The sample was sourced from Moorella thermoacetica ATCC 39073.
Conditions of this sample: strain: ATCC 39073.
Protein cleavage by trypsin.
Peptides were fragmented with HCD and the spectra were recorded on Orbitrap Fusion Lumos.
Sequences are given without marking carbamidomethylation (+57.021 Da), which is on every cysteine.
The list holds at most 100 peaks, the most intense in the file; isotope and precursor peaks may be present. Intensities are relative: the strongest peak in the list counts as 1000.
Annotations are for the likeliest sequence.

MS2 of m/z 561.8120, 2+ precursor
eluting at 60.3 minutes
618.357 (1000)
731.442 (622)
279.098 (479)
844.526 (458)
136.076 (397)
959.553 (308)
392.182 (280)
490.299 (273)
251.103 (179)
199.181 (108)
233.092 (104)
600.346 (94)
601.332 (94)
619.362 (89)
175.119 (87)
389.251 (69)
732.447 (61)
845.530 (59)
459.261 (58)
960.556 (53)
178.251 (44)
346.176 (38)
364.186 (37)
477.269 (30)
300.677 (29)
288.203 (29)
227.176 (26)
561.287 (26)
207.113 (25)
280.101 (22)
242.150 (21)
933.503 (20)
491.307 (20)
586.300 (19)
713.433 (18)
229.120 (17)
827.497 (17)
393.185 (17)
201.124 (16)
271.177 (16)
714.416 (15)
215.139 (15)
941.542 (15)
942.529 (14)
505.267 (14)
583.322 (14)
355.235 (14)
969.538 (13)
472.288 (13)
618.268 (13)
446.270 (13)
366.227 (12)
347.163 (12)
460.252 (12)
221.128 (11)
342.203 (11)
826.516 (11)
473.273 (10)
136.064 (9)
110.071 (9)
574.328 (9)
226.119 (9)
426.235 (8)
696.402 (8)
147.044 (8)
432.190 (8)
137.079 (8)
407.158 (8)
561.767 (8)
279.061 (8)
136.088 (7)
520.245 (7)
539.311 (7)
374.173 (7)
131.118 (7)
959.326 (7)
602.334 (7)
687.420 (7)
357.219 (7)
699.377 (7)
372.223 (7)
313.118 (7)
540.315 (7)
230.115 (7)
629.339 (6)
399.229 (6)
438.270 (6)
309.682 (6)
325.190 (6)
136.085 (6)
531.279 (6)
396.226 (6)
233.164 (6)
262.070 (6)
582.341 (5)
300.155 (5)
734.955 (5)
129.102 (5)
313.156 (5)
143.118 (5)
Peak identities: 175.119 is y1; 288.203 is y2; 389.251 is y3; 490.299 is y4; 618.357 is y5; 309.682 is y5++; 731.442 is y6; 366.227 is y6++; 844.526 is y7; 959.553 is y8; 279.098 is b2; 392.182 is b3; 505.267 is b4; 271.177 is y2-NH3; 372.223 is y3-NH3; 472.288 is y4-H2O; 473.273 is y4-NH3; 600.346 is y5-H2O; 601.332 is y5-NH3; 300.677 is y5-H2O++; 713.433 is y6-H2O; 714.416 is y6-NH3; 357.219 is y6-H2O++; 826.516 is y7-H2O; 827.497 is y7-NH3; 941.542 is y8-H2O; 942.529 is y8-NH3; 374.173 is b3-H2O; 251.103 is a2; 364.186 is a3; 477.269 is a4; 199.181 is int. LI-CO; 201.124 is int. DL-CO; 215.139 is int. TI; 227.176 is int. LI; 229.120 is int. DL; 230.115 is int. QT; 242.150 is int. IQ; 342.203 is int. DLI; 355.235 is int. LIQ; 136.076 is Y immonium; 137.079 is Y immonium M+1; 280.101 is b2 M+1; 393.185 is b3 M+1; 491.307 is y4 M+1; 602.334 is y5-NH3 M+1; 619.362 is y5 M+1; 732.447 is y6 M+1; 845.530 is y7 M+1; 960.556 is y8 M+1
Interpretation: YDLIQTTIR (confidence 99%)
PTMs: none
Formula: C50H83N13O16
Intensity explained: 89%
Backbone bonds with an ion: 8 of 8
Precursor neutral mass: 1121.609 Da